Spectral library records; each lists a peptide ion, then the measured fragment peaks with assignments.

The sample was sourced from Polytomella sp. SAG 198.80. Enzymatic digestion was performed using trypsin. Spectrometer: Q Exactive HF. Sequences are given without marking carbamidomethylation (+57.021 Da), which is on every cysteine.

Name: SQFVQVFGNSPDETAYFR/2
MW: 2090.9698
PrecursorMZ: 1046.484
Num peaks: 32
216.096 56 b2
228.133 11 internal VQ
363.164 87 b3
375.200 33 internal QFV
417.207 10
434.236 13 a4
438.232 14
444.221 10 b4-H2O
462.234 38 b4
485.246 20 y3
509.269 11
556.279 10 y4
572.275 24 b5-H2O
590.289 15 b5
657.329 50 y5
672.332 10 b6-NH3
677.266 15
768.361 19 y6-H2O
779.939 16
783.504 25
786.374 128 y6
901.393 17 y7
998.448 210 y8
1085.483 146 y9
1199.524 61 y10
1256.549 480 y11
1386.589 58 y12-NH3
1403.612 999 y12
1502.675 422 y13
1613.700 170 y14-NH3
1630.738 254 y14
1729.809 136 y15
Estimated confidence: high, 99%

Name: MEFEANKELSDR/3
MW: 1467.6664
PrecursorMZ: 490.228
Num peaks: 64
104.053 84 Imm-M
120.081 148 Imm-F
129.102 189
136.076 117
147.113 95
157.133 152
175.119 225 y1
185.129 92
188.074 74
197.128 45
201.124 47
215.139 80
221.128 79
226.118 61
231.112 46
233.095 137 a2
247.075 70
249.123 179
274.187 122
277.118 114
283.143 47
303.899 79
305.182 117
354.179 45
374.205 58 y6^2+
375.233 58
377.177 227 y3
386.239 128
430.323 49
432.255 183
442.277 51
461.270 123
504.278 135
522.261 194 y9-H2O^2+
532.308 237
547.291 450
596.287 73 y10-NH3^2+
601.293 72 y5-H2O
604.799 222 y10^2+
616.306 78
619.304 694 y5
633.321 364
639.296 170
657.386 161
660.361 378
663.351 225
669.321 138 y11^2+
710.339 92
715.375 98
724.369 101
732.381 597
747.396 359 y6
776.400 101
781.405 232
793.395 464
823.425 602
827.403 115
830.383 238
847.416 790
857.440 208
861.438 547 y7
882.375 196
932.474 999 y8
1061.517 283 y9
Estimated confidence: high, 99%